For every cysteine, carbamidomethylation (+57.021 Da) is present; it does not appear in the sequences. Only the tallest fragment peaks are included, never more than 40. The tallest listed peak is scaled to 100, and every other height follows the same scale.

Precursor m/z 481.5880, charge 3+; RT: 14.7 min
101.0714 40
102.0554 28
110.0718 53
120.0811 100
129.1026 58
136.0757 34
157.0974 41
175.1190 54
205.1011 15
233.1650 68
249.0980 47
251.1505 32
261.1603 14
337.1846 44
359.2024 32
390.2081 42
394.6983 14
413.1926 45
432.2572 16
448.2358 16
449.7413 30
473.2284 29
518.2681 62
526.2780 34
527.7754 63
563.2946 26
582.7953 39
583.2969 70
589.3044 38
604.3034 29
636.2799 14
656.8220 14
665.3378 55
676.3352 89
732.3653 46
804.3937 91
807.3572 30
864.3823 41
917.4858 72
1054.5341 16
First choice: IFQHIQSAQSQR [0.99]
PTMs: none; Explained intensity: 65%; Cleavages seen: 10 of 11; From protein: Thyroid hormone receptor-associated protein 3 (THRAP3, Q9Y2W1); Residues: 610-621; Protein's organism: Homo sapiens; Measured neutral mass: 1441.742 Da; Order not fixed by the main ion series: S10-Q11
Assignments: immonium Q = 101.0714, immonium H = 110.0718, immonium F = 120.0811, y1 = 175.1190, a2 = 233.1650, HI internal = 251.1505, b2 = 261.1603, y3 = 390.2081, FQH internal = 413.1926, y4 = 518.2681, b4 = 526.2780, y9^2 = 527.7754, y10-H2O^2 = 582.7953, y10-NH3^2 = 583.2969, y5 = 589.3044, y11-NH3^2 = 656.8220, y11^2 = 665.3378, y6 = 676.3352, y7 = 804.3937, y8 = 917.4858, y9 = 1054.5341

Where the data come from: The sample derives from Homo sapiens. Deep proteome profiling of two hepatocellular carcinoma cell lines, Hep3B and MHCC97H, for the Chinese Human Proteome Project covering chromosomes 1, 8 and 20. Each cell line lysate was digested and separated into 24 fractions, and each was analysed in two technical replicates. Note that fragmentation was by HCD.